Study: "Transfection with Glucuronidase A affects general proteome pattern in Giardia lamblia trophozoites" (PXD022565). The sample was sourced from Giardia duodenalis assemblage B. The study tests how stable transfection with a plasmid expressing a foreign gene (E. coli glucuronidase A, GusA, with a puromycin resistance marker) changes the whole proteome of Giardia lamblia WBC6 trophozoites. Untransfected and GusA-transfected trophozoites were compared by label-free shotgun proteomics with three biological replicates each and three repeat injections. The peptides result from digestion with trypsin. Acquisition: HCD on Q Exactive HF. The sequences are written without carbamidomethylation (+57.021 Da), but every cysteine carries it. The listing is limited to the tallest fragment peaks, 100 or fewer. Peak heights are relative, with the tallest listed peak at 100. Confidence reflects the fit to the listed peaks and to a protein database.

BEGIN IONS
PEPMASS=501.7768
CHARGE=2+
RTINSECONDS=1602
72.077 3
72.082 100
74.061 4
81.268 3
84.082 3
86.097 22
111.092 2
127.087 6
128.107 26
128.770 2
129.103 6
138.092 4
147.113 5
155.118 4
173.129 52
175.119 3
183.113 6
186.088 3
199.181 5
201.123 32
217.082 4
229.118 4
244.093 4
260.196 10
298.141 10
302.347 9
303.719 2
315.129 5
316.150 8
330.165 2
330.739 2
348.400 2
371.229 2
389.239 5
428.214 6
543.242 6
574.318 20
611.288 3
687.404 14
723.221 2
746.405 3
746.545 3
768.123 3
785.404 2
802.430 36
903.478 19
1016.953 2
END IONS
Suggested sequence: VTDIANELK (secure)
Modifications: none
Formula: C43H75N11O16
Error: -0.3 ppm
Intensity explained: 80%
Cleavages seen: 7 of 8
Marked peaks: 147.113 = y1, 260.196 = y2, 389.239 = y3, 574.318 = y5, 687.404 = y6, 802.430 = y7, 903.478 = y8, 201.123 = b2, 316.150 = b3, 129.103 = y1-H2O, 371.229 = y3-H2O, 785.404 = y7-NH3, 183.113 = b2-H2O, 298.141 = b3-H2O, 173.129 = a2, 186.088 = int. AN, 217.082 = int. TD, 229.118 = int. DI, 244.093 = int. NE, 315.129 = int. ANE, 330.165 = int. TDI, 428.214 = int. IANE, 72.082 = immonium V, 74.061 = immonium T, 84.082 = immonium K-NH3, 86.097 = immonium L/I